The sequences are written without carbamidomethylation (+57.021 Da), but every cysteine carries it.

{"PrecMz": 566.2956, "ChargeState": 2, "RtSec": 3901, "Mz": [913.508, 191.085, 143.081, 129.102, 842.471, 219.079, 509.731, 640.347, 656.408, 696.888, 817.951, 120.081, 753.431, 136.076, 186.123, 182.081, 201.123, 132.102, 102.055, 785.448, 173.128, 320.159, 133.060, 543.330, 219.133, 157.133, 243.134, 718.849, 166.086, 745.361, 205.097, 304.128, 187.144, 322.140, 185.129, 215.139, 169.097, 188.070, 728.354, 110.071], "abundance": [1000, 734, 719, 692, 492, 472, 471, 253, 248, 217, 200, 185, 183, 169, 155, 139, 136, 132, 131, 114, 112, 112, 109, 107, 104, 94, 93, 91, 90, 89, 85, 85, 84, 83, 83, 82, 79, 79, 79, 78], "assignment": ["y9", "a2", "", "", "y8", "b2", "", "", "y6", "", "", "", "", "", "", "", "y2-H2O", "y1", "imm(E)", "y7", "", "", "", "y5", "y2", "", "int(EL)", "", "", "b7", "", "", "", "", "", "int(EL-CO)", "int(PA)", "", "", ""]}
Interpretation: SMAGELRPASL [0.99]
Modified residues: none; Precursor mass error: +1.1 ppm; Explained intensity: 46%; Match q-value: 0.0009; From protein: D-glutamate cyclase, mitochondrial (DGLUCY, Q7Z3D6); Precursor neutral mass: 1130.577 Da; Specificity: one end was not made by the enzyme; Residues whose order the peaks leave open: S1-M2, P8-A9

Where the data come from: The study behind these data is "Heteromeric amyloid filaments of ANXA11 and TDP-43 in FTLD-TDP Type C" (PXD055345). Taxonomy: Homo sapiens. Sample conditions: material: prefrontal cortex, sarkosyl-insoluble filament extract; clinical group: FTLD-TDP type C; extract: sarkosyl-insoluble, chymotrypsin digest; fraction: 2. Proteins were proteolysed with chymotrypsin. Measured on Q Exactive Plus (HCD).